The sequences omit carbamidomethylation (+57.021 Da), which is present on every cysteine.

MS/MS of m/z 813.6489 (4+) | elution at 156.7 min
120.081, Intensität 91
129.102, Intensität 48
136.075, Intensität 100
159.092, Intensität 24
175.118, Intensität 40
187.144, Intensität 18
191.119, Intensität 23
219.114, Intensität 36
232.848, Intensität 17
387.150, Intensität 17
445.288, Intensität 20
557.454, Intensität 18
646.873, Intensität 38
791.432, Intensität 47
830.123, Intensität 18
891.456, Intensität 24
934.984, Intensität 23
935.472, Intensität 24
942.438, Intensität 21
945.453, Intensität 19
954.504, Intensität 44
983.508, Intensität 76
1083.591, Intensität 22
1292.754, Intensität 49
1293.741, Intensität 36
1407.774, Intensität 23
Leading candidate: FALLMTNCYATPSSN(+0.98)ATDPLKYFIIQDR
Estimated probability: 85%
Molecular formula: C146H223N35O45S2 | Explained intensity: 71% | Bonds covered: 10 of 27 | From protein: Uromodulin (UMOD, P07911) | Location: 499-526 | Precursor neutral mass: 3250.566 Da | Residues whose order the peaks leave open: F1-A2, M5-T11, S14-T17, P19-K21, F23-D27
Interpreted peaks:
175.118: y(1)
791.432: y(6)
954.504: y(7)
1292.754: y(10)
646.873: y(10)^2
1407.774: y(11)
891.456: y(15)^2
934.984: y(16)^2
983.508: y(17)^2
219.114: b(2)
445.288: b(4)
191.119: a(2)
387.150: int(PSSN(+0.98))
120.081: immonium F
136.075: immonium Y

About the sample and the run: Biological source: Homo sapiens. Sample details: material: urine; method: Orbitrap Exploris 480, FAIMS 3 compensation voltages, 180 min gradient. Protein digestion was performed with trypsin. Fragmentation used: HCD.